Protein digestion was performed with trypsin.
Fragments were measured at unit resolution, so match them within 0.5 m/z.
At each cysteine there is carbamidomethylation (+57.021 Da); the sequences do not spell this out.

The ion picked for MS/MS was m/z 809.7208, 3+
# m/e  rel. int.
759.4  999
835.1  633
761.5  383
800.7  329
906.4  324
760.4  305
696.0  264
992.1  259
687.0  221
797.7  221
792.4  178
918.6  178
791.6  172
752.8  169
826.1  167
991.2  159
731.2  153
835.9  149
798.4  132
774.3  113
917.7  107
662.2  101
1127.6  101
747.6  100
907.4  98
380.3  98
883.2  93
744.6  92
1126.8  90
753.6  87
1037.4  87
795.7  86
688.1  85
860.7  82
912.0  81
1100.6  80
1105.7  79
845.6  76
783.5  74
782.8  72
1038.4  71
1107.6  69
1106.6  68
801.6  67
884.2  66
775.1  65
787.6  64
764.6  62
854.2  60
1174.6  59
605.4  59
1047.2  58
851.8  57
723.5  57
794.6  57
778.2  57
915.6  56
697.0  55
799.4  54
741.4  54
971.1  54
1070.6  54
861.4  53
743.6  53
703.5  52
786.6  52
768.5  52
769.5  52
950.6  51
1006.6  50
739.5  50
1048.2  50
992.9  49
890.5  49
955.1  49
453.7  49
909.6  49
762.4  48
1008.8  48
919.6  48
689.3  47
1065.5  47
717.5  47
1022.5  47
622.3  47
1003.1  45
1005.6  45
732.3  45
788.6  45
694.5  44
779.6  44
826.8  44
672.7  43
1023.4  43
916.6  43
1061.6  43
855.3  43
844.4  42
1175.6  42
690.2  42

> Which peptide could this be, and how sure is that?
NIASSVDKDMLSEMFPGSTEIR
P(correct): 99%

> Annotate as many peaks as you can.
380.3 = y7++, 605.4 = y5, 662.2 = y6, 687.0 = b13-H2O++ or b7, 696.0 = b13++, 759.4 = y7, 760.4 = y7 isotope, 761.5 = b14++, 826.1 = b15-H2O++, 835.1 = b15++, 883.2 = b16++, 906.4 = y8, 907.4 = y8 isotope, 912.0 = b17++, 1037.4 = y9, 1038.4 = y9 isotope, 1126.8 = b21++, 1174.6 = b11, 1175.6 = b11 isotope

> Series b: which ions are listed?
b11, b13, b14, b15, b16, b17 and b21.

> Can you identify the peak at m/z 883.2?
m/z 883.2 corresponds to b16++, i.e. the first 16 residues (NIASSVDKDMLSEMFP), charge 2+.